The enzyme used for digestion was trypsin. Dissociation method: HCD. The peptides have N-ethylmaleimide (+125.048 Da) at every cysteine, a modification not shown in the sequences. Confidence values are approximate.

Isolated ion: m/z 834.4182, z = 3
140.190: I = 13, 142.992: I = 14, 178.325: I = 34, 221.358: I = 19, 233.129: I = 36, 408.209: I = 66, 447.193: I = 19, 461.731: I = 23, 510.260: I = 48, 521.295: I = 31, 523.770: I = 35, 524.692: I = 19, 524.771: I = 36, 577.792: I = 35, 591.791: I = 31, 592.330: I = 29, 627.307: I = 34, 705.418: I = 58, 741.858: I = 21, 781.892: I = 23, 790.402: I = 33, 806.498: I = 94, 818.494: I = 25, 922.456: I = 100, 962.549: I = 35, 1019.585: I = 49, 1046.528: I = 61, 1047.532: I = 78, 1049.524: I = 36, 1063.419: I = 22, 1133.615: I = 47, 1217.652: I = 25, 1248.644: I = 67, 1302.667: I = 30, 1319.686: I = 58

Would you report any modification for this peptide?
No, none.

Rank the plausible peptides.
GPIQHQFNPYADNGGSILAISSSK
Posterior probability: 99%

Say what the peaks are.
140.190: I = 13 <none>, 142.992: I = 14 <none>, 178.325: I = 34 <none>, 221.358: I = 19 <none>, 233.129: I = 36 <none>, 408.209: I = 66 <y4>, 447.193: I = 19 <none>, 461.731: I = 23 <b8(2+)>, 510.260: I = 48 <b9(2+)>, 521.295: I = 31 <y5>, 523.770: I = 35 <none>, 524.692: I = 19 <none>, 524.771: I = 36 <none>, 577.792: I = 35 <none>, 591.791: I = 31 <b10(2+)>, 592.330: I = 29 <y6>, 627.307: I = 34 <b11(2+)>, 705.418: I = 58 <y7>, 741.858: I = 21 <none>, 781.892: I = 23 <y16-NH3(2+)>, 790.402: I = 33 <y16(2+)>, 806.498: I = 94 <none>, 818.494: I = 25 <y8>, 922.456: I = 100 <b8>, 962.549: I = 35 <y10>, 1019.585: I = 49 <y11>, 1046.528: I = 61 <none>, 1047.532: I = 78 <b20(2+)>, 1049.524: I = 36 <none>, 1063.419: I = 22 <none>, 1133.615: I = 47 <y12>, 1217.652: I = 25 <none>, 1248.644: I = 67 <y13>, 1302.667: I = 30 <y14-NH3>, 1319.686: I = 58 <y14>

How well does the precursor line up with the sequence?
Calculated m/z 834.4188 implies an error of -0.8 ppm.

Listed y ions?
y4, y5, y6, y7, y8, y10, y11, y12, y13, y14 and y16.